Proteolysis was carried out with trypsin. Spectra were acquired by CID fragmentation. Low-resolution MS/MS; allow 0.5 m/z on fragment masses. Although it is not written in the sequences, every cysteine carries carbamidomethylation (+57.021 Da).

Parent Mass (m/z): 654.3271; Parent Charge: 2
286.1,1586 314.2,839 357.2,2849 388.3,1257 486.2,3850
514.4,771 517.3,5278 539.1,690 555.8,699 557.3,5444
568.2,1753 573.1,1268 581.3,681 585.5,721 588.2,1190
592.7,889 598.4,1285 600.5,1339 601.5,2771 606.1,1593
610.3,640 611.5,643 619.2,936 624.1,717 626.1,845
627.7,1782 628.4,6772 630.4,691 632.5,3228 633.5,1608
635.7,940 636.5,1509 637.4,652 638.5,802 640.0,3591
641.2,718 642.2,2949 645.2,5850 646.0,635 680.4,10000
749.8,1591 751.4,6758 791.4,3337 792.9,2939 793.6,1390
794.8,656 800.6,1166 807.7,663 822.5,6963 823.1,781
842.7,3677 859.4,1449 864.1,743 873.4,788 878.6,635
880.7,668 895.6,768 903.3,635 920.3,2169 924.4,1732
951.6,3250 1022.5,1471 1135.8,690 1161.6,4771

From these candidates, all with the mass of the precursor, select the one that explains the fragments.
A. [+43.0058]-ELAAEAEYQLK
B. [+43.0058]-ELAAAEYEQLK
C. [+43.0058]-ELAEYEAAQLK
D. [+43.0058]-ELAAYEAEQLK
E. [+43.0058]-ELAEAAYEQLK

The answer is E, [+43.0058]-ELAEAAYEQLK.

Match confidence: 0.90
Peak labels: 388.3 = y3 +QLK, 517.3 = y4 +E, 680.4 = y5 +Y, 751.4 = y6 +A, 822.5 = y7 +A, 951.6 = y8 +E, 1022.5 = y9 +A, 286.1 = b2 +[+43.0058]-EL, 357.2 = b3 +A, 486.2 = b4 +E, 557.3 = b5 +A, 628.4 = b6 +A, 791.4 = b7 +Y, 920.3 = b8 +E, 1161.6 = b10 +QL, 610.3 = b6-H2O, 645.2 = prec-H2O^2